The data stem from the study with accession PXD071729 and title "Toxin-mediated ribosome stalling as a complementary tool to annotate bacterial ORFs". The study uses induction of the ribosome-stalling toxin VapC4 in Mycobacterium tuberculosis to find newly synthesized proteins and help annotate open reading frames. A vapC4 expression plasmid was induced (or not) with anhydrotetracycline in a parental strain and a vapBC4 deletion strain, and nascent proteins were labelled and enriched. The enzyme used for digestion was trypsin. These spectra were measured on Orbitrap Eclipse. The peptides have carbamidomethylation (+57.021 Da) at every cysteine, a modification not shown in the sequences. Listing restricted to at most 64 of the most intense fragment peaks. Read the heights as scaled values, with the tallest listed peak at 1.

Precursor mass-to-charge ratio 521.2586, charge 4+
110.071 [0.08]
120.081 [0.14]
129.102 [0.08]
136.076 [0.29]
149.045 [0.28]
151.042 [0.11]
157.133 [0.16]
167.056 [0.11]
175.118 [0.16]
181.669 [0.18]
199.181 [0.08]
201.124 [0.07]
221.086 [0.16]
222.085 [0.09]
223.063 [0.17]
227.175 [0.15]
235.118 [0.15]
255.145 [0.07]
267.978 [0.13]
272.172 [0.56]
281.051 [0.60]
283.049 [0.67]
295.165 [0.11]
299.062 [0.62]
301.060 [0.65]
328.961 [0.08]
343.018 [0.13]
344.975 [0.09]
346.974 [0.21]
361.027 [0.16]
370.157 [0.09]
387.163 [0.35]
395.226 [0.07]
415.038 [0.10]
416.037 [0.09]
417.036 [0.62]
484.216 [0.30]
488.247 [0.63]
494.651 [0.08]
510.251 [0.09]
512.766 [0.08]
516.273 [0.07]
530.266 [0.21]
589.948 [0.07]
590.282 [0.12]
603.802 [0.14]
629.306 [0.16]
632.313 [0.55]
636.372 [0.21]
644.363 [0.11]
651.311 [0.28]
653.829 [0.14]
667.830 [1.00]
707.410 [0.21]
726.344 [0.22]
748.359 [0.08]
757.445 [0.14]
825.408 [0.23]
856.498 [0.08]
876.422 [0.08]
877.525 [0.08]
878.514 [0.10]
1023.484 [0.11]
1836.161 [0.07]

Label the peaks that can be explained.
imm(H) at 110.071 | imm(F) at 120.081 | imm(Y) at 136.076 | y1 at 175.118 | int. PH at 235.118 | y2-17 at 255.145 | y2 at 272.172 | b3 at 387.163 | b4 at 484.216 | y4 at 488.247 | int. PHFGA at 510.251 | b9(2+) at 530.266 | b10(2+) at 603.802 | y11(2+) at 629.306 | b11(2+) at 632.313 | y5 at 651.311 | b12(2+) at 667.830 | b6 at 726.344 | y6 at 748.359 | b7 at 825.408 | y8 at 876.422 | y9 at 1023.484

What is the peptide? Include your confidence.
{"RDDPLEVPHFGAPYSEPR": "99%"}

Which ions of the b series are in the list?
b3, b4, b6, b7, b9, b10, b11 and b12.